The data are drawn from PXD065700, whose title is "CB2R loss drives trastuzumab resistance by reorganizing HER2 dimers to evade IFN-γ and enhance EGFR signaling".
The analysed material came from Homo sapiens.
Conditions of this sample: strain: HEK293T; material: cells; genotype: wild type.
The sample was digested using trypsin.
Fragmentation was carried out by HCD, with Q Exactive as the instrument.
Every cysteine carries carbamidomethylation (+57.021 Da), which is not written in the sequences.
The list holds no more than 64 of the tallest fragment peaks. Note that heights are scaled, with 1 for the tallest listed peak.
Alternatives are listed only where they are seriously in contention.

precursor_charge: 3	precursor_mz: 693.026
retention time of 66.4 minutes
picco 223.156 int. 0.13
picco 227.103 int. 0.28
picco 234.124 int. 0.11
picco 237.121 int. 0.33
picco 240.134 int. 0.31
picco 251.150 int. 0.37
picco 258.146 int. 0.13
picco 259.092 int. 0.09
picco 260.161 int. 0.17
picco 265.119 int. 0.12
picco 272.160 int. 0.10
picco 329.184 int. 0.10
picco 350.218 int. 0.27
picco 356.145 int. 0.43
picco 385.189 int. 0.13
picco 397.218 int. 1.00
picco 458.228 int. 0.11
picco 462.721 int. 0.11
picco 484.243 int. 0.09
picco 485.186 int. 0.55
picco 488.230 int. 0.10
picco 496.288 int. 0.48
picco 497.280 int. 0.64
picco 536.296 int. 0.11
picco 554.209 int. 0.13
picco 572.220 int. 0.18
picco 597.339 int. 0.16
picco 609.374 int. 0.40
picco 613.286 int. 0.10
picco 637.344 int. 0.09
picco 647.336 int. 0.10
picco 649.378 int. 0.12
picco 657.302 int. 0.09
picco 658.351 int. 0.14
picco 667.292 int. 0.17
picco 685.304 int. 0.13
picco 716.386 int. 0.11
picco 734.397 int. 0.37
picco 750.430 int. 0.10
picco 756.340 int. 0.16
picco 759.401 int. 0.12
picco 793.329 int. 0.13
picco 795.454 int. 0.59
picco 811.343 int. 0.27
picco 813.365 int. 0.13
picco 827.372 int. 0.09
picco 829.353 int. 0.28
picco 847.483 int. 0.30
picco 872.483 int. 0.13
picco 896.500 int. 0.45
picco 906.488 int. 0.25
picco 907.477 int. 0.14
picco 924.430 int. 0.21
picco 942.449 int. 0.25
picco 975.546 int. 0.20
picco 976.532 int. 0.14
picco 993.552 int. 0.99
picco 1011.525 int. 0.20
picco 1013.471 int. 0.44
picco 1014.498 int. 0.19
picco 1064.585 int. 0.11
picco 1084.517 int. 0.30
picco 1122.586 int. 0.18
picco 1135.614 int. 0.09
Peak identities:
* 260.161 = y2
* 397.218 = y3
* 496.288 = y4
* 609.374 = y5
* 795.454 = y6
* 896.500 = y7
* 993.552 = y8
* 497.280 = y8(2+)
* 1064.585 = y9
* 1135.614 = y10
* 258.146 = b2
* 484.243 = b4
* 613.286 = b5
* 829.353 = b7
* 942.449 = b8
* 1013.471 = b9
* 1084.517 = b10
* 975.546 = y8-H2O
* 976.532 = y8-NH3
* 240.134 = b2-H2O
* 811.343 = b7-H2O
* 924.430 = b8-H2O
* 462.721 = b8-H2O(2+)
* 223.156 = internal HL-CO
* 227.103 = internal PE
* 251.150 = internal HL
* 259.092 = internal EE
* 272.160 = internal SLA
* 350.218 = internal LVH
* 356.145 = internal PEE
* 385.189 = internal PTW
* 485.186 = internal PEEE
* 536.296 = internal WLVH
* 572.220 = internal PEEES
* 597.339 = internal PTWLV
* 685.304 = internal PEEESL
* 734.397 = internal PTWLVH
Best hit: EKPEEESLAAPTWLVHLQ
How sure: 0.99
Modified residues: none | Chemical formula: C94H145N23O30 | Intensity explained: 74% | Backbone bonds with an ion: 13 of 17 | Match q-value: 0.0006 | Source protein: Protein transport protein Sec16A (SEC16A, O15027) | Protein's organism: Homo sapiens | Neutral mass: 2076.056 Da | Specificity: one end was not made by the enzyme